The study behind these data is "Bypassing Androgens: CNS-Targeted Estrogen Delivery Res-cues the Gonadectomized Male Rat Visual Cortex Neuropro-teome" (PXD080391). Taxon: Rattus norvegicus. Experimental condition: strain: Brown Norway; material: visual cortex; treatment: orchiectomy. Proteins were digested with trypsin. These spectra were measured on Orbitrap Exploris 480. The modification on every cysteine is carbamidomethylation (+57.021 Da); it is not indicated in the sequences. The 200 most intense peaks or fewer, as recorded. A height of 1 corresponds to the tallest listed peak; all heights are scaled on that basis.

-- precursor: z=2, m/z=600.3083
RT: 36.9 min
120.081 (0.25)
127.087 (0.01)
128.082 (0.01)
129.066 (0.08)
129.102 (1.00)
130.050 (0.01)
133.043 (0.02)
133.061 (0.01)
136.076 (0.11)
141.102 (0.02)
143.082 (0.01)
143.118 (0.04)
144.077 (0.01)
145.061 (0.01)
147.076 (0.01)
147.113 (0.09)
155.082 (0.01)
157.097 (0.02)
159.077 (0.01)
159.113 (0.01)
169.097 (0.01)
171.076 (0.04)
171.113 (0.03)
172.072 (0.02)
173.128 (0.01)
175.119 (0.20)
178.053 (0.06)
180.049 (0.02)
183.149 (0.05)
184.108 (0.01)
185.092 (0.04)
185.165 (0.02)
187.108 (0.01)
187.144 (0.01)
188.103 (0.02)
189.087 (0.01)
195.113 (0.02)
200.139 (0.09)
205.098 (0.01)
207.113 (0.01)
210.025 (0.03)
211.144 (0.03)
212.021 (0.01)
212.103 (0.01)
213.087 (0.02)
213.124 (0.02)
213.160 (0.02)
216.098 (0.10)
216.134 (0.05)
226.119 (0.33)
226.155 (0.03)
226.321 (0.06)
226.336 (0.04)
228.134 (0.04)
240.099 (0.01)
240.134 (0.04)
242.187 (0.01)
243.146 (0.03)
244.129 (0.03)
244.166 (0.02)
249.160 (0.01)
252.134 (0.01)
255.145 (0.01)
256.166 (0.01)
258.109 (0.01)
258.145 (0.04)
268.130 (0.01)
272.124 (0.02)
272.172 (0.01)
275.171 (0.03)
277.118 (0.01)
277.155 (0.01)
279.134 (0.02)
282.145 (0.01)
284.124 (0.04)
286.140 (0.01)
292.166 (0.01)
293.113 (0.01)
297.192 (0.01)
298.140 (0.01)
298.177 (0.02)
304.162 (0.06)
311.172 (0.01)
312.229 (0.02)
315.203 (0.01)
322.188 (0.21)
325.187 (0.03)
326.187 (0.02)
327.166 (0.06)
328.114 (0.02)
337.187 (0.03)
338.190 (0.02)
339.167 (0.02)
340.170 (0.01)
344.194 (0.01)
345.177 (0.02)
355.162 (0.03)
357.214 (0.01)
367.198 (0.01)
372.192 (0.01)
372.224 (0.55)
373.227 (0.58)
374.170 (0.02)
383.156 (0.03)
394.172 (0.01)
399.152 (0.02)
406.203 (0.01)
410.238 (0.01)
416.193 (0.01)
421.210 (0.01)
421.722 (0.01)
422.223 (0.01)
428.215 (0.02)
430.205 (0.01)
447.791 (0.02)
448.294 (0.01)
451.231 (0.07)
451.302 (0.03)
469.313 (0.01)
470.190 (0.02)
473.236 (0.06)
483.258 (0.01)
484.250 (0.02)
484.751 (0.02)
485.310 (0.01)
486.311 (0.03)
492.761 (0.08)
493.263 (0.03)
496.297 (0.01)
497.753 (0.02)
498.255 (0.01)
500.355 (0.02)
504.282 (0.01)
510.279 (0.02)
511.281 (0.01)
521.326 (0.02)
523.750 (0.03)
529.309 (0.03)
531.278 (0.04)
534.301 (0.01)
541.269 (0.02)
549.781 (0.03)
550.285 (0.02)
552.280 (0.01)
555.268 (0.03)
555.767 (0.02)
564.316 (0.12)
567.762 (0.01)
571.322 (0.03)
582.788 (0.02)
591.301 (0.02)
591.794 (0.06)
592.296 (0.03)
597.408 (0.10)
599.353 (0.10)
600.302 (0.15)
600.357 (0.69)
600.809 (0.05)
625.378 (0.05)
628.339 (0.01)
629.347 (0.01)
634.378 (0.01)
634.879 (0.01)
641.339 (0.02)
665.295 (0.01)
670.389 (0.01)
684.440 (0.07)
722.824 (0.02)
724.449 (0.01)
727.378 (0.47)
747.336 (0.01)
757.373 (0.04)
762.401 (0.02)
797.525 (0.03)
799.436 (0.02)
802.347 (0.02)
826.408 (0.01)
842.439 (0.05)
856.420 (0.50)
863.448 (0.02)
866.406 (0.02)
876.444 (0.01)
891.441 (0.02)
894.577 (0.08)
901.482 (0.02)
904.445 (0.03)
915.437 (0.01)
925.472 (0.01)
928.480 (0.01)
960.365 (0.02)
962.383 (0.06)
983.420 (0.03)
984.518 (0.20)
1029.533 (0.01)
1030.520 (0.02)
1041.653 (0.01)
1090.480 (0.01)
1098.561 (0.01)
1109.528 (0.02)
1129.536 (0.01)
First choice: TNKEYLEFR
Conf.: firm
Runners-up: none found
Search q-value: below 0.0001 | Taxon: Rattus norvegicus | Order taken from the database: none
Peak assignments: 856.420 y6 | 727.378 y5 | 120.081 Imm-F | 322.188 y2 | 984.518 y7 | 175.119 y1 | 564.316 y4 | 136.076 Imm-Y | 216.098 b2 | 492.761 y7^2+ | 451.231 y3 | 473.236 b4 | 591.794 p-NH3^2+ | 327.166 b3-NH3 | 592.296 p-NH3^2+ isotope | 493.263 y7^2+ isotope | 549.781 y8^2+ | 484.250 y7-NH3^2+ | 541.269 y8-NH3^2+ | 188.103 a2 | 591.301 p-H2O^2+ | 550.285 y8^2+ isotope | 484.751 y7-NH3^2+ isotope | 344.194 b3 | 1098.561 y8 | 421.210 internal-KEY